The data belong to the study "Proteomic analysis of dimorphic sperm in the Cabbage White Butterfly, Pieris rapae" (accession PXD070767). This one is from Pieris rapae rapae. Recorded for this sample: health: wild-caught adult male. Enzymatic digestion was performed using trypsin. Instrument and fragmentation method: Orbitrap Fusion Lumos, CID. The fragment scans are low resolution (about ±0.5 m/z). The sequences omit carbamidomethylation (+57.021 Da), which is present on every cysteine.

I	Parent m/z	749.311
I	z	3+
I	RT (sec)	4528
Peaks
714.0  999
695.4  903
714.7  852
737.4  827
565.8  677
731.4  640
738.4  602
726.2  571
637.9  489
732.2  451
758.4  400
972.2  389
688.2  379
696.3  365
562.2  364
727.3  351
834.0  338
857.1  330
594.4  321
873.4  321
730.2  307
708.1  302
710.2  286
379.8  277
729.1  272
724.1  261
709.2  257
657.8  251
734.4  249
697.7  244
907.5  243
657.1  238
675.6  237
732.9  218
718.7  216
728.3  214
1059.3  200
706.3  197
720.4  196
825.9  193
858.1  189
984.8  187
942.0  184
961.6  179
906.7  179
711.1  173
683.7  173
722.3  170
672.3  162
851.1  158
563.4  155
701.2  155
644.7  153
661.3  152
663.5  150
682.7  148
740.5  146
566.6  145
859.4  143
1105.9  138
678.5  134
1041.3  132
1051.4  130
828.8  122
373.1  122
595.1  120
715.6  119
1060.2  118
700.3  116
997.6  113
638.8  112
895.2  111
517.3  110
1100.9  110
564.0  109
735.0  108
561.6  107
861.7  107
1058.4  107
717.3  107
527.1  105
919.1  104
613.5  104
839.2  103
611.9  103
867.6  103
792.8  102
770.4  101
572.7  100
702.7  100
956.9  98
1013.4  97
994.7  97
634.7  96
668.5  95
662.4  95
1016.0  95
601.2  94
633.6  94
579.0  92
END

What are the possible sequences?
AMTDCFMDSGPCDPVSQSLK
Probability: 99%

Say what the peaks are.
562.2 [y5], 563.4 [y5 isotope], 565.8 [y10^2+], 594.4 [y11^2+], 637.9 [y12^2+], 661.3 [y6], 695.4 [y13^2+], 708.1 [b6-18], 726.2 [b6], 727.3 [b6 isotope], 758.4 [y7], 834.0 [b15-18^2+ or y15^2+], 839.2 [b7-18], 857.1 [b7], 858.1 [b7 isotope], 873.4 [y8], 972.2 [b8], 1059.3 [b9], 1060.2 [b9 isotope]

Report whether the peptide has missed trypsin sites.
No missed cleavages.

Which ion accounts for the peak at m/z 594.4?
m/z 594.4 is assigned as y11^2+, that is, the last 11 residues (GPCDPVSQSLK), charge 2+.

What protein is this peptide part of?
Chemosensory protein (A0A220K8M0), residues 64 to 83.

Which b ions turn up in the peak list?
b6, b7, b8 and b9.